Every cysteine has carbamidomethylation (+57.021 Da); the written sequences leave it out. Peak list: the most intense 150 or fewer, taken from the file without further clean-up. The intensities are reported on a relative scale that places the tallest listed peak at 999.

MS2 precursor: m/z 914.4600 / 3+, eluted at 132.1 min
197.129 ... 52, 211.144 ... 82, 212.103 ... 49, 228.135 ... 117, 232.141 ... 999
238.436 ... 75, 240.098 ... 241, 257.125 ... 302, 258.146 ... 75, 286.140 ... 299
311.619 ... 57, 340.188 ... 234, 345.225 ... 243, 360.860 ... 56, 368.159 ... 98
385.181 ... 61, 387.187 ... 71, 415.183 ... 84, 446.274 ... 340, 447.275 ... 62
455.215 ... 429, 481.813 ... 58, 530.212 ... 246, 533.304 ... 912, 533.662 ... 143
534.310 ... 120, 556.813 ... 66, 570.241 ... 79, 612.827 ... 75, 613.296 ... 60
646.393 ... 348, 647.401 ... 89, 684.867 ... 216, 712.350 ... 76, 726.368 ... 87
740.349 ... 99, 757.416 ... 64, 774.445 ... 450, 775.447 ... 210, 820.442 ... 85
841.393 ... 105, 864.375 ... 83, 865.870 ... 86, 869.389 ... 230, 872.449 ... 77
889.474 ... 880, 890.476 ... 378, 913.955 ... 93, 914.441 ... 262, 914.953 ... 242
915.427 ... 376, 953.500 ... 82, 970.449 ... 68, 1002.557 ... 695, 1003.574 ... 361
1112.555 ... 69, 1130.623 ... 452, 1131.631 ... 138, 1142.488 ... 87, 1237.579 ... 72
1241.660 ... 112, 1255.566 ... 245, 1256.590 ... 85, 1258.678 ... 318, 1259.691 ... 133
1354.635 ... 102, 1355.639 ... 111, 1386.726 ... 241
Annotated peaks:
- 232.141: y2 +GR
- 345.225: y3 +I
- 446.274: y4 +T
- 533.304: y5 +S
- 646.393: y6 +L
- 774.445: y7 +Q
- 889.474: y8 +D
- 1002.557: y9 +L
- 1130.623: y10 +Q
- 1258.678: y11 +Q
- 1386.726: y12 +Q
- 286.140: b3 +DGL
- 415.183: b4 +E
- 530.212: b5 +D
- 740.349: b7 +PL
- 869.389: b8 +E
- 1142.488: b11 +DTG
- 1255.566: b12 +L
- 1354.635: b13 +V
- 757.416: y7-NH3
- 872.449: y8-NH3
- 556.813: y10-H2O^2+
- 1241.660: y11-NH3
- 684.867: y12-H2O^2+
- 258.146: a3
- 387.187: a4
- 712.350: a7
- 841.393: a8
- 211.144: int. PL
- 228.135: int. VQ
- 257.125: int. QQ
- 340.188: int. PLE
- 385.181: int. QQQ
- 455.215: int. LEDP
- 447.275: y4 M+1
- 534.310: y5 M+1
- 647.401: y6 M+1
- 775.447: y7 M+1
- 890.476: y8 M+1
- 1131.631: y10 M+1
- 1259.691: y11 M+1
- 1355.639: b13 M+1
ID: DGLEDPLEDTGLVQQQLDQLSTIGR isolated at M+1
Est. probability: 0.90
PTMs: none
Molecular formula: C115H190N32O45
Monoisotopic mass: 2739.3563 Da
Explained intensity: 77%
Backbone bonds with an ion: 18 of 24
From protein: Exportin-7 (XPO7, Q9UIA9)
Organism: Homo sapiens
Residues the ladder does not order: D1-L3, P6-L7, D9-G11, G24-R25

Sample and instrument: The material is from Homo sapiens. Experimental condition: material: erythroid cells differentiated from umbilical cord blood; fraction: SCX fraction 4; method: label-free, Q Exactive. Digest: trypsin. These are HCD spectra.